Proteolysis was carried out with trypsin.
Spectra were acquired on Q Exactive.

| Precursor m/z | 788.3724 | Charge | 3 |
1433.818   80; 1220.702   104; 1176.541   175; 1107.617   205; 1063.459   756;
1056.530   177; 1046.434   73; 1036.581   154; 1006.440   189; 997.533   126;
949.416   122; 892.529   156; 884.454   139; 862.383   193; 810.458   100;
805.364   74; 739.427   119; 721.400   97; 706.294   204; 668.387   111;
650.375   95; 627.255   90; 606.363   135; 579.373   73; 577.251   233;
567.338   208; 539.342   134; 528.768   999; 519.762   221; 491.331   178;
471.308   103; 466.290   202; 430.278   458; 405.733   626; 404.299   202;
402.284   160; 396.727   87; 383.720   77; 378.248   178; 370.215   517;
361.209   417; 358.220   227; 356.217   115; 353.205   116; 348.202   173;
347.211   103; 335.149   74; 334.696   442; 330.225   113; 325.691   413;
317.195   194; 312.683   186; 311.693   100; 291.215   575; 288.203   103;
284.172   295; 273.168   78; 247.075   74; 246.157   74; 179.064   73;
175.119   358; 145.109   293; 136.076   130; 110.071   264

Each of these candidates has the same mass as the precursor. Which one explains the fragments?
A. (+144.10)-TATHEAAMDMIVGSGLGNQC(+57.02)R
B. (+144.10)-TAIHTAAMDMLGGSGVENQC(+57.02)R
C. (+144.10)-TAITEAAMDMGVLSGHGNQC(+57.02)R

Answer: B

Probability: 0.99
Assignments: 175.12 (y1), 335.15 (y2), 577.25 (y4), 706.29 (y5), 805.36 (y6), 862.38 (y7), 949.42 (y8), 1006.44 (y9), 1063.46 (y10), 1176.54 (y11), 246.16 (b1), 317.20 (b2), 430.28 (b3), 567.34 (b4), 284.17 (b4^2+), 668.39 (b5), 334.70 (b5^2+), 739.43 (b6), 370.22 (b6^2+), 810.46 (b7), 405.73 (b7^2+), 1056.53 (b9), 528.77 (b9^2+), 1046.43 (y10-NH3), 650.38 (b5-H2O), 325.69 (b5-H2O^2+), 361.21 (b6-H2O^2+), 396.73 (b7-H2O^2+), 519.76 (b9-H2O^2+), 402.28 (a3), 539.34 (a4), 247.08 (internal-MD), 110.07 (H immonium), 145.11 (cleaved tag)